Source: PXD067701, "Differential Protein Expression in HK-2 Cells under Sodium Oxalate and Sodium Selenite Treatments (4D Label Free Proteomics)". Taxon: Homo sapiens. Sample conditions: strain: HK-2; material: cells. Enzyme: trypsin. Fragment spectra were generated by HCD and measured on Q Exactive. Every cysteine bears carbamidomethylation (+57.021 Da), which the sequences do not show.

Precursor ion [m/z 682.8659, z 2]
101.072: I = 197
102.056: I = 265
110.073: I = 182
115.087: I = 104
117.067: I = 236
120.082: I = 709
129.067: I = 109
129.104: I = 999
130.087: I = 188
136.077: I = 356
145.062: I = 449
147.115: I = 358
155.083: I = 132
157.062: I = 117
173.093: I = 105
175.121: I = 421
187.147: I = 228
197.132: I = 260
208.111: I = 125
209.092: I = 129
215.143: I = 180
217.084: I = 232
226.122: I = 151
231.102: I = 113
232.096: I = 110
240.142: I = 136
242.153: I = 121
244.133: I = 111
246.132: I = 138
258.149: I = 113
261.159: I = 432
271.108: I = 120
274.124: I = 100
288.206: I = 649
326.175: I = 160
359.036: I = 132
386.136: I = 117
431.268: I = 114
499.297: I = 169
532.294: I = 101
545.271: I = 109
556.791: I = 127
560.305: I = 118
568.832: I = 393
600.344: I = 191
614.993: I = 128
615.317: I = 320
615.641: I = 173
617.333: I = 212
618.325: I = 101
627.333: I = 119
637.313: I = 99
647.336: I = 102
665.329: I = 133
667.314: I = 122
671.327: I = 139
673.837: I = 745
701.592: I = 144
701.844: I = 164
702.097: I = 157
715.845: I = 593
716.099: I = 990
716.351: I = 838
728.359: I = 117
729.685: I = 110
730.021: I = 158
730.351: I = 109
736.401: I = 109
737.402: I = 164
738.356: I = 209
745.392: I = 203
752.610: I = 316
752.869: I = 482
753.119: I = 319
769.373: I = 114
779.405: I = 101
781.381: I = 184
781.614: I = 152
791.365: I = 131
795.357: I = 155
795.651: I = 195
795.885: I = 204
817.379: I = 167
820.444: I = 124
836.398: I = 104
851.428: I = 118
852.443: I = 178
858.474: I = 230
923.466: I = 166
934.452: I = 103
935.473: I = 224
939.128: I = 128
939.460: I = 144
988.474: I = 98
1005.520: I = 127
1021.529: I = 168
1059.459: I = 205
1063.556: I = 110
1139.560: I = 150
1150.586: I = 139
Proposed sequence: LTEYLQNVEQK (0.90)
Chemical formula: C60H97N15O21 | Calculated monoisotopic mass: 1363.6983 Da | Precursor mass error: +13.8 ppm | Explained intensity: 20% | Bonds covered: 6 of 10 | Source protein: Kinesin-1 heavy chain (KIF5B, P33176) | Protein positions: 646-656 | Species: Homo sapiens | Termini: one end was not made by the enzyme | Order not fixed by the main ion series: L1-T2, N7-Q10
Fragment ions: {"y1": 147.115, "y5": 617.333, "y6": 745.392, "y7": 858.474, "y8": 1021.529, "y9": 1150.586, "b2": 215.143, "y1-H2O": 129.104, "y1-NH3": 130.087, "y2-NH3": 258.149, "y6-NH3": 728.359, "b2-H2O": 197.132, "b3-H2O": 326.175, "a2": 187.147, "imm. Q": 101.072, "imm. E": 102.056, "imm. Y": 136.077}